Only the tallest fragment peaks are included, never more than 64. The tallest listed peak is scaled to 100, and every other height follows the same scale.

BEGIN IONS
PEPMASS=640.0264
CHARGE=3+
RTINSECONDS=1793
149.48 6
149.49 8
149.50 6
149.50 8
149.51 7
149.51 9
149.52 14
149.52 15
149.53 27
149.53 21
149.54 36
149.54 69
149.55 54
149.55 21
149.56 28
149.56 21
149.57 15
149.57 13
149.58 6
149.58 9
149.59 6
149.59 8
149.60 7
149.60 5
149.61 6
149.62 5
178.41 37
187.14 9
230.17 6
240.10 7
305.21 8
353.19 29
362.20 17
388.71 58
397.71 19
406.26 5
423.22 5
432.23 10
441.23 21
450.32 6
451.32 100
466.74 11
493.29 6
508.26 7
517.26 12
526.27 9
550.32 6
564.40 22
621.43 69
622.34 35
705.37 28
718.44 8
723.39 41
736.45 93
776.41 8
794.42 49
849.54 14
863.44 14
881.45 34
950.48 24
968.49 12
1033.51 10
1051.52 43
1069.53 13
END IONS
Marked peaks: 451.32 y1; 564.40 y2; 621.43 y3; 736.45 y4; 849.54 y5; 406.26 b1; 493.29 b2; 622.34 b3; 723.39 b4; 794.42 b5; 881.45 b6; 968.49 b7; 1069.53 b8; 718.44 y4-H2O; 705.37 b4-H2O; 776.41 b5-H2O; 863.44 b6-H2O; 950.48 b7-H2O; 1051.52 b8-H2O; 305.21 tag ion
Candidate peptides:
- (tmtpro)-TSETASSTIDGLK(tmtpro) [confident, 99%]
Modifications: a TMTpro tag on the N-terminus and a TMTpro tag on K13
Chemical formula: C69[13C]14H142N16[15N]4O30
Calculated monoisotopic mass: 1917.0552 Da
Precursor error: +1.1 ppm
Explained intensity: 47%
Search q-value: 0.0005
Order not fixed by the main ion series: none

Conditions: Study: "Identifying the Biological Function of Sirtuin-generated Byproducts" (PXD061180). Organism: Homo sapiens. Conditions of this sample: strain: HCT116; material: cell lysate; extract: soluble fraction after 48-58 °C heat gradient; multiplexed treatments: water control, O-acetyl-ADP-ribose, ADP-ribose, nicotinamide, NAD, AMP (1 mM each). Enzyme used for proteolysis: trypsin. Setup: Orbitrap Fusion Lumos, HCD.